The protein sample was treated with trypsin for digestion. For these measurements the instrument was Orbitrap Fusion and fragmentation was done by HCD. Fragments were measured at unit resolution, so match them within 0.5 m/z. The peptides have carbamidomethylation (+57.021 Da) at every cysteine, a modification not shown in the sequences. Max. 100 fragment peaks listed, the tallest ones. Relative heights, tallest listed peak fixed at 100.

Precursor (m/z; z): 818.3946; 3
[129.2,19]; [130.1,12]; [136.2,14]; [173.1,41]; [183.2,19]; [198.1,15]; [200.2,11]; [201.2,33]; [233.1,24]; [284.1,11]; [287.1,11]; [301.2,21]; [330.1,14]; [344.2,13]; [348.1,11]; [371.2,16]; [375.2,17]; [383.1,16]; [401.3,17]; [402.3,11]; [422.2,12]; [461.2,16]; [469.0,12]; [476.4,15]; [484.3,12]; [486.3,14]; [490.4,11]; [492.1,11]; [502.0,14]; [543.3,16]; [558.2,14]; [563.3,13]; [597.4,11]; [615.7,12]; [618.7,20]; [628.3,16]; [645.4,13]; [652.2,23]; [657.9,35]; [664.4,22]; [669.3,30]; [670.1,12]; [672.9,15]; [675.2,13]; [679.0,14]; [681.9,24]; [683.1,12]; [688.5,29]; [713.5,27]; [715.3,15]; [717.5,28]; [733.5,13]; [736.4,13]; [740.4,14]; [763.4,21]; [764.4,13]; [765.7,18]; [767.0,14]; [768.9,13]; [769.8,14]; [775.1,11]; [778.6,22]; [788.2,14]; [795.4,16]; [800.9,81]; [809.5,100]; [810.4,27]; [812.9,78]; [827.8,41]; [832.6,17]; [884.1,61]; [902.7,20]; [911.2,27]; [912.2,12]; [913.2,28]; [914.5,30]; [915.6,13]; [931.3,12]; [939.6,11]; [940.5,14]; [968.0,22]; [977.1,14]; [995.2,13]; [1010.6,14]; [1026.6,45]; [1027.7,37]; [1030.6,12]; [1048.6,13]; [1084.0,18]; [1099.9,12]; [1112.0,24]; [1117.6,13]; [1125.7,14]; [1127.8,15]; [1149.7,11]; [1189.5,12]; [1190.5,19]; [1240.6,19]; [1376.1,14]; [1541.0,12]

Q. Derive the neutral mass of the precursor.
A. 2452.162 Da, obtained as 3 × (m/z − 1.00728).

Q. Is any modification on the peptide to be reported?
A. None.

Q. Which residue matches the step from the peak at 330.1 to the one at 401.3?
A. A difference of 71.2 is observed; it matches alanine (A), residue mass 71.0.

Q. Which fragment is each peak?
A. 301.2 is y3 +GPK, 652.2 is y6 +HVD, 1026.6 is y9 +ITC, 1125.7 is y10 +V, 1240.6 is y11 +D, 713.5 is y14 2+ +GGA, 827.8 is y16 2+ +ID, 884.1 is y17 2+ +L, 201.2 is b2 +EA, 330.1 is b3 +E, 401.3 is b4 +A, 502.0 is b5 +T, 284.1 is y3-NH3, 383.1 is b4-H2O, 669.3 is b7-H2O, 173.1 is a2, 913.2 is y8 or b9, 670.1 is b7-H2O isotope, 1027.7 is y9 isotope

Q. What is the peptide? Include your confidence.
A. EAEATNALIDGGADVITCHVDGPK 99%

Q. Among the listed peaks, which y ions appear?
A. y3, y6, y9, y10, y11, y14, y16 and y17.